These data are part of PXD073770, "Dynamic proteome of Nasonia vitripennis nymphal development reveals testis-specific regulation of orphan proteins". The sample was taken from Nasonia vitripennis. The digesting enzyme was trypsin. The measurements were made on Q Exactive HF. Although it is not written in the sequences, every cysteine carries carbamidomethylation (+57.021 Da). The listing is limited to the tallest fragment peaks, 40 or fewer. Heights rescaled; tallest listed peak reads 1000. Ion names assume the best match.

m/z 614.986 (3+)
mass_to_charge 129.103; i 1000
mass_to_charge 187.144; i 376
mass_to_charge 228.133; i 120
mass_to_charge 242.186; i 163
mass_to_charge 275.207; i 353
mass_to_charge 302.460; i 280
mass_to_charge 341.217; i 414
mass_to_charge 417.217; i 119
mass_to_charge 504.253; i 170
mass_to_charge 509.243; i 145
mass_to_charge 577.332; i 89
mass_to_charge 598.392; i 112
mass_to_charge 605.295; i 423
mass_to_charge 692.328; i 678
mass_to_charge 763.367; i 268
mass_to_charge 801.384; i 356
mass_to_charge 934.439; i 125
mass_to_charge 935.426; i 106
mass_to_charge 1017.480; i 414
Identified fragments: 417.217 [y4]; 504.253 [y5 +S]; 605.295 [y6 +T]; 692.328 [y7 +S]; 763.367 [y8 +A]; 934.439 [y10 +GN]; 801.384 [y16++]; 242.186 [b2 +KL]
Shortlist:
#1 KLPKNEQAGNASTSGQGR (high)
PTMs: none
Molecular formula: C74H127N27O28
From protein: small monomeric GTPase (100119168, A0A7M7QR60)
Location: 236-253
Species: Nasonia vitripennis
Neutral mass: 1841.936 Da